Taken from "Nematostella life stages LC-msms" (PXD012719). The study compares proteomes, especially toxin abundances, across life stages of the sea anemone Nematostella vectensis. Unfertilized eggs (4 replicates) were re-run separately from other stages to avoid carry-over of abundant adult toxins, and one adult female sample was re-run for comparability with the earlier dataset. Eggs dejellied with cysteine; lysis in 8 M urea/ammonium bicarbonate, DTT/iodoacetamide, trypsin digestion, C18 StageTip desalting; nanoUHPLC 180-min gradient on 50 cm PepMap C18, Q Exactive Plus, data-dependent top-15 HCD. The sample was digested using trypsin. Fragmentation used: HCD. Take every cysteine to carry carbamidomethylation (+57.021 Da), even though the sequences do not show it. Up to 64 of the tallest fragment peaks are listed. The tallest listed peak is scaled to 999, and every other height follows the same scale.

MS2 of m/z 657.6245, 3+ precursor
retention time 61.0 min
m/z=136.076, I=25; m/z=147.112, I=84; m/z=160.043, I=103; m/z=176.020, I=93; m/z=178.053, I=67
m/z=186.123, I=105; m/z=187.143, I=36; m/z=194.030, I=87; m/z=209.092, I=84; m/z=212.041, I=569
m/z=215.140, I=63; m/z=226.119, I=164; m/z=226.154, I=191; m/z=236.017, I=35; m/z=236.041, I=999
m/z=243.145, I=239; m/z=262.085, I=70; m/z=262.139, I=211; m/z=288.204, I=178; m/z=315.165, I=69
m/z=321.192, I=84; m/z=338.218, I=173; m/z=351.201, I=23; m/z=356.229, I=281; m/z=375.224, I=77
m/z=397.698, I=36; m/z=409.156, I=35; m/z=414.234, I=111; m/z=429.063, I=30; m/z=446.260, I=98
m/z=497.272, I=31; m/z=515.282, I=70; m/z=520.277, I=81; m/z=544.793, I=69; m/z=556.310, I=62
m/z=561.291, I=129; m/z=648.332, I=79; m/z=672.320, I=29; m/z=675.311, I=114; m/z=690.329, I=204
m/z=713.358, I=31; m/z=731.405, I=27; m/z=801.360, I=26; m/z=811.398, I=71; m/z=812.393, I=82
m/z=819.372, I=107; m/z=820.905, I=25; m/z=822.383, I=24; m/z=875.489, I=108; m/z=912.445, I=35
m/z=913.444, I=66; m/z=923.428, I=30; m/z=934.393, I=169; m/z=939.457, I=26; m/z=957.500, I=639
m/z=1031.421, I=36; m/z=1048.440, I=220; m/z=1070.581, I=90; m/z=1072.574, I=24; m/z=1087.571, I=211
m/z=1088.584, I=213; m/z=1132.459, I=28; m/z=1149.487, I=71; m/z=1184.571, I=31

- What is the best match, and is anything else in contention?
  {"GKEVTCFTNDEEDAIDK": 0.99}

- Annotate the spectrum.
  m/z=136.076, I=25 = ?; m/z=147.112, I=84 = y1; m/z=160.043, I=103 = ?; m/z=176.020, I=93 = ?; m/z=178.053, I=67 = ?
m/z=186.123, I=105 = b2; m/z=187.143, I=36 = ?; m/z=194.030, I=87 = ?; m/z=209.092, I=84 = ?; m/z=212.041, I=569 = ?
m/z=215.140, I=63 = ?; m/z=226.119, I=164 = ?; m/z=226.154, I=191 = ?; m/z=236.017, I=35 = ?; m/z=236.041, I=999 = ?
m/z=243.145, I=239 = ?; m/z=262.085, I=70 = ?; m/z=262.139, I=211 = y2; m/z=288.204, I=178 = ?; m/z=315.165, I=69 = b3
m/z=321.192, I=84 = ?; m/z=338.218, I=173 = ?; m/z=351.201, I=23 = ?; m/z=356.229, I=281 = ?; m/z=375.224, I=77 = y3
m/z=397.698, I=36 = ?; m/z=409.156, I=35 = int. TCF; m/z=414.234, I=111 = b4; m/z=429.063, I=30 = ?; m/z=446.260, I=98 = y4
m/z=497.272, I=31 = b5-H2O; m/z=515.282, I=70 = b5; m/z=520.277, I=81 = ?; m/z=544.793, I=69 = ?; m/z=556.310, I=62 = ?
m/z=561.291, I=129 = y5; m/z=648.332, I=79 = ?; m/z=672.320, I=29 = y6-H2O; m/z=675.311, I=114 = b6; m/z=690.329, I=204 = y6
m/z=713.358, I=31 = ?; m/z=731.405, I=27 = ?; m/z=801.360, I=26 = y7-H2O; m/z=811.398, I=71 = ?; m/z=812.393, I=82 = ?
m/z=819.372, I=107 = y7; m/z=820.905, I=25 = ?; m/z=822.383, I=24 = b7; m/z=875.489, I=108 = ?; m/z=912.445, I=35 = ?
m/z=913.444, I=66 = ?; m/z=923.428, I=30 = b8; m/z=934.393, I=169 = y8; m/z=939.457, I=26 = ?; m/z=957.500, I=639 = ?
m/z=1031.421, I=36 = y9-NH3; m/z=1048.440, I=220 = y9; m/z=1070.581, I=90 = ?; m/z=1072.574, I=24 = ?; m/z=1087.571, I=211 = ?
m/z=1088.584, I=213 = ?; m/z=1132.459, I=28 = y10-NH3; m/z=1149.487, I=71 = y10; m/z=1184.571, I=31 = ?

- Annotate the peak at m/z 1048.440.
  The peak at m/z 1048.440 is assigned to y9, which represents the last 9 residues (NDEEDAIDK), charge 1+.

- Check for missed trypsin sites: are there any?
  Missed cleavages: 1; C-terminal to K2.

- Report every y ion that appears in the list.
  y1, y2, y3, y4, y5, y6, y7, y8, y9 and y10.

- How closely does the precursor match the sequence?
  Error in ppm: -3.0 (calculated m/z 657.6264).